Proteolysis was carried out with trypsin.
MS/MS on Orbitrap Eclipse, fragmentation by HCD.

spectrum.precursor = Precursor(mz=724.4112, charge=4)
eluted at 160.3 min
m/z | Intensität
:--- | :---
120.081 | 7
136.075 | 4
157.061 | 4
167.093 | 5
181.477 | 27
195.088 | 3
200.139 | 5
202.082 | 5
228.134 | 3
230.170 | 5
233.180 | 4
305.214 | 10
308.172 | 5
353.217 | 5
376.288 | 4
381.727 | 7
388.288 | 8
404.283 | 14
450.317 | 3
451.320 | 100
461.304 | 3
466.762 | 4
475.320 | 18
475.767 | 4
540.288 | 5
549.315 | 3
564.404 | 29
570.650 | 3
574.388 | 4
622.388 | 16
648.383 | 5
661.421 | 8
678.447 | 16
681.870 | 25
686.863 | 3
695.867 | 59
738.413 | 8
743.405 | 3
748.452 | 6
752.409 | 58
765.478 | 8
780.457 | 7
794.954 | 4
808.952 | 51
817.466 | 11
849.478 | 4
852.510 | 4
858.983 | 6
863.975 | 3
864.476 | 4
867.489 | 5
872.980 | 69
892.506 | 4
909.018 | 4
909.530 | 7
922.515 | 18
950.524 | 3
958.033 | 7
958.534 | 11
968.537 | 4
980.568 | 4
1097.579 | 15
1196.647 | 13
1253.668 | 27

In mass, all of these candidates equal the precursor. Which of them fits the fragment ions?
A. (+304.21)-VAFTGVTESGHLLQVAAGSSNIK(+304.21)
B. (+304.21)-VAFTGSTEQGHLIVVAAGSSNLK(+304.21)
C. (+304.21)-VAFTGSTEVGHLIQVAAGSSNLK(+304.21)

Answer: C

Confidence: 0.99
Peak identities: F immonium at 120.08 | GH-CO internal at 167.09 | GH internal at 195.09 | QV-CO internal at 200.14 | SN internal at 202.08 | QV internal at 228.13 | intact tag at 305.21 | GHL internal at 308.17 | a1 at 376.29 | b1 at 404.28 | y1 at 451.32 | b2 at 475.32 | y2 at 564.40 | b3 at 622.39 | y3-NH3 at 661.42 | y3 at 678.45 | b11-H2O^2 at 686.86 | b11^2 at 695.87 | b12-H2O^2 at 743.41 | y4-NH3 at 748.45 | b12^2 at 752.41 | y4 at 765.48 | b5 at 780.46 | b13^2 at 808.95 | b6-H2O at 849.48 | y5 at 852.51 | b14-H2O^2 at 863.98 | b14-H2O^2 iso1 at 864.48 | b6 at 867.49 | b14^2 at 872.98 | y6-NH3 at 892.51 | y6 at 909.53 | b15^2 at 922.52 | b7-H2O at 950.52 | b16^2 at 958.03 | b16^2 iso1 at 958.53 | b7 at 968.54 | y7 at 980.57 | b8 at 1097.58 | b9 at 1196.65 | b10 at 1253.67